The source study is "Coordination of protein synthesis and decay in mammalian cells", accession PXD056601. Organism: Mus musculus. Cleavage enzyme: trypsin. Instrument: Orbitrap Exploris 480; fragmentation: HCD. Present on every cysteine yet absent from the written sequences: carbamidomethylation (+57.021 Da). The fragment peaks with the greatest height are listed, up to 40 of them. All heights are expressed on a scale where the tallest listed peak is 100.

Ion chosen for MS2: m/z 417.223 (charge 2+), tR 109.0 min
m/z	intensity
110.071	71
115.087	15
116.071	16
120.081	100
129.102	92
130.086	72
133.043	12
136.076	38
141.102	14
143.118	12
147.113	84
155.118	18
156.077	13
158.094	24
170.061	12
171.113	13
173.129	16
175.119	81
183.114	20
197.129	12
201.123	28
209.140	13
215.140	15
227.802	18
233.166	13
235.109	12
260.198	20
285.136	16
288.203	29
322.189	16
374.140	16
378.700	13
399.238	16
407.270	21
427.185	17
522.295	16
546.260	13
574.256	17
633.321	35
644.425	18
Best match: (pyro)-QVESFLK
How sure: 90%
Modified residues: cyclisation to pyroglutamate on the N-terminus; Elemental formula: C39H60N8O12; Cleavages seen: 3 of 6; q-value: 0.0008; Source protein: Kinesin-like protein KIF22 (Kif22, Q3V300); Taxon: Mus musculus
Marked peaks: 120.081 is Imm-F; 129.102 is y1-H2O; 130.086 is y1-NH3; 147.113 is y1; 183.114 is a2; 260.198 is y2; 407.270 is y3; 427.185 is b4; 546.260 is a5; 574.256 is b5